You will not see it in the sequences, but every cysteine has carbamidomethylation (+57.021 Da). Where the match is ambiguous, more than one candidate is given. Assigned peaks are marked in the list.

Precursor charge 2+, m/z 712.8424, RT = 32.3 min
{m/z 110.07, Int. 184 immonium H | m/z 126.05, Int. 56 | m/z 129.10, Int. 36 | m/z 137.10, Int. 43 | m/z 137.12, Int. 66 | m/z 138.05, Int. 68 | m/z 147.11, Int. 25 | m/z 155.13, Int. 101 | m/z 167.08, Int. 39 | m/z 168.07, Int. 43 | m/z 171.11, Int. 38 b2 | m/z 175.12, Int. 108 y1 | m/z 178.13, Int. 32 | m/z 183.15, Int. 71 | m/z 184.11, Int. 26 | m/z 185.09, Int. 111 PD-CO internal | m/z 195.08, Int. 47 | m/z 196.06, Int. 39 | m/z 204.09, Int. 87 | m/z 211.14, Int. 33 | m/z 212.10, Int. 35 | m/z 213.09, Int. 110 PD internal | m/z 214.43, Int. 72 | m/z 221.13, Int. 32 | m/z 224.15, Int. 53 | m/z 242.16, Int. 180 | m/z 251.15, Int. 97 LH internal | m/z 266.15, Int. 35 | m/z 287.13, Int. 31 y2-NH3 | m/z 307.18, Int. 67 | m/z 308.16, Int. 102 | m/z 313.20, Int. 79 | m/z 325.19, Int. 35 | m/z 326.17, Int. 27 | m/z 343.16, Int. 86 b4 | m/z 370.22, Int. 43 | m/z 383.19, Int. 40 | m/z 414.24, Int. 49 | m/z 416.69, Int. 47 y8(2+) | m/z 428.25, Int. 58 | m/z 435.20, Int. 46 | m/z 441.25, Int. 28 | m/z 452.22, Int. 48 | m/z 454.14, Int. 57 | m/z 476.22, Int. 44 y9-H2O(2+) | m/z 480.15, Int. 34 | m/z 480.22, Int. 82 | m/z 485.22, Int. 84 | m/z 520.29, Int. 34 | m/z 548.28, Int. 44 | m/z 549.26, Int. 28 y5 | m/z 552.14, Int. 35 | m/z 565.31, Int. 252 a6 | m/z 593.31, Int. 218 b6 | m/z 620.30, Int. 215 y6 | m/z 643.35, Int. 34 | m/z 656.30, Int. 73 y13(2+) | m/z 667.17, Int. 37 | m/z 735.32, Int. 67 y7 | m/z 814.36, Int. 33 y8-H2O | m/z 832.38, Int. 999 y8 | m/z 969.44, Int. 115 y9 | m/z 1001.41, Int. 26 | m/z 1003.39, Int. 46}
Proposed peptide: LGGDLHPDATSGER
Chance of being right: 99%
Chemical formula: C58H93N19O23 | Theoretical neutral mass: 1423.6692 Da | Precursor mass error: +0.8 ppm | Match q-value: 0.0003 | Protein: Retinitis pigmentosa 1-like 1 protein (Rp1l1, Q8CGM2) | Position in protein: 1006-1019 | Measured neutral mass: 1423.670 Da | Order not shown by the fragments: G3-D4, T10-E13

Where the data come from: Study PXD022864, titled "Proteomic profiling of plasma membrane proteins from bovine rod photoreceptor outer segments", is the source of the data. Organisms in this study: Bos taurus and Mus musculus. Conditions of this sample: material: retina serial section; section number: 2. The proteins had been digested by trypsin. The mass spectrometer used was Q Exactive HF, with HCD as the fragmentation method.